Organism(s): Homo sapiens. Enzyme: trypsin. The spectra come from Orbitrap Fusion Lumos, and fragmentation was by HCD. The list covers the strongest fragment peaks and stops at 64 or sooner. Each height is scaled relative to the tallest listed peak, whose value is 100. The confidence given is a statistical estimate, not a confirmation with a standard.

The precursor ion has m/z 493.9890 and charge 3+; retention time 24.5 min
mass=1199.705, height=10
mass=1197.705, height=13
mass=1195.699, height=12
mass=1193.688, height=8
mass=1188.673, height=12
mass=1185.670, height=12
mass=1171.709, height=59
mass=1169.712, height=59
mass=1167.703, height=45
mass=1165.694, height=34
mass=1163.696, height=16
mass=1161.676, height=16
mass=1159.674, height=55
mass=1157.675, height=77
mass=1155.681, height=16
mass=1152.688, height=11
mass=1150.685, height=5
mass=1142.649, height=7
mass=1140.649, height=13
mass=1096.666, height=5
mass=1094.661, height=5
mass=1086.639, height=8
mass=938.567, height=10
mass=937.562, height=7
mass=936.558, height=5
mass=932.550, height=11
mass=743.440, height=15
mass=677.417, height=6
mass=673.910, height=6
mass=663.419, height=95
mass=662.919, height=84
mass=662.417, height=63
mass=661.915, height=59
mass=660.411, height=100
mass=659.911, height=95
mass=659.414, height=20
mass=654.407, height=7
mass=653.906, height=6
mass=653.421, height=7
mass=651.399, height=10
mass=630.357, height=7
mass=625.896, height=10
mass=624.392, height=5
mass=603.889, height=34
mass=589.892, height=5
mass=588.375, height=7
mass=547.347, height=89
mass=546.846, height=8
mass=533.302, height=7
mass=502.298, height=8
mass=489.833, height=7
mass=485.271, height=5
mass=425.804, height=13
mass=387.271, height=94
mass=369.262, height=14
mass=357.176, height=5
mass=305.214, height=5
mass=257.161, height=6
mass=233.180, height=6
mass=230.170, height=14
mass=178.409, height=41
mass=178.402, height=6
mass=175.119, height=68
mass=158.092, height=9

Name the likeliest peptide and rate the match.
1. (+304.21)-K(+304.21)LQDLVR: 0.85
2. (+304.21)-K(+304.21)IQDIVR: 0.10
These differ only by I and L, which have the same mass.

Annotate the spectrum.
158.092 y1-NH3
175.119 y1
257.161 y2-NH3
305.214 cleaved tag
357.176 int. LQD
369.262 b1^2
387.271 y3
425.804 b2^2
485.271 y4-NH3
489.833 b3^2
502.298 y4
547.347 b4^2
603.889 b5^2
630.357 y5
653.421 b6^2
743.440 y6

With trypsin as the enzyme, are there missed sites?
The enzyme failed to cut after K1, giving a count of 1.

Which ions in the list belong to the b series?
b1, b2, b3, b4, b5 and b6.

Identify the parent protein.
Transcription initiation factor TFIID subunit 12 (TAF12, Q16514), residues 62 to 68; the same sequence is also encoded elsewhere (other genes: 1).